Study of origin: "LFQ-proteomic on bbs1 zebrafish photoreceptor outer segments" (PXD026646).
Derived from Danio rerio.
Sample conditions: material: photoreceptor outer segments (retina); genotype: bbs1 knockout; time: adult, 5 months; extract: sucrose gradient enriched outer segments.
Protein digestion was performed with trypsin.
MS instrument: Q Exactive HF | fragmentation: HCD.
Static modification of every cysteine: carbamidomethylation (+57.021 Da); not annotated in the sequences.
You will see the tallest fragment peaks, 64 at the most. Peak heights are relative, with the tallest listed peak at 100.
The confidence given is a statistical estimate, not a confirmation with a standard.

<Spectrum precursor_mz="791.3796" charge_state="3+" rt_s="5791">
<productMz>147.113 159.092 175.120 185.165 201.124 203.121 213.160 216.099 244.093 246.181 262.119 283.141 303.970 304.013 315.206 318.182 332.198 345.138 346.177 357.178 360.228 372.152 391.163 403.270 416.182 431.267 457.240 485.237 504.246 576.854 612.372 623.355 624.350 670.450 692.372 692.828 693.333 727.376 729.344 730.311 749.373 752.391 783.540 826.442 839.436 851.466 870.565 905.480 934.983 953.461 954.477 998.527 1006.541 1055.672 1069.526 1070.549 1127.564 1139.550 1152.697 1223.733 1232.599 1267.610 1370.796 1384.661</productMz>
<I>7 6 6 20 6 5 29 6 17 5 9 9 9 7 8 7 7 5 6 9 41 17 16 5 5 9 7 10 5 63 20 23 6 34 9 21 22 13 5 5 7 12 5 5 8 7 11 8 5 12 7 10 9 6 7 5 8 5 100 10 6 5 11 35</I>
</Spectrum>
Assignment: GAQDIFNELPCEFVEPHELK
Confidence: almost certain
Next best: n/a
Mods: only the fixed ones; Elemental formula: C106H158N26O34S; Calculated mass: 2371.1154 Da; Explained intensity: 22%; Backbone bonds with an ion: 10 of 19; Taxon: Danio rerio; Neutral mass: 2371.117 Da
Fragment ions: y1 = 147.113, b4 = 372.152, a5 = 457.240, b5 = 485.237, y5 = 623.355, y11^2 = 692.828, y11^2 iso1 = 693.333, y12^2 = 749.373, y6 = 752.391, y7 = 851.466, y8 = 998.527, y9 = 1127.564, y11 = 1384.661
Probably co-isolated: IVFAPGQSIPLTIVK, charge 2, m/z 791.98; its peaks: b2 = 213.160, y2 = 246.181, b3 = 360.228, b4 = 431.267, y6 = 670.450, y8 = 870.565, y11 = 1152.697, y12 = 1223.733, y13 = 1370.796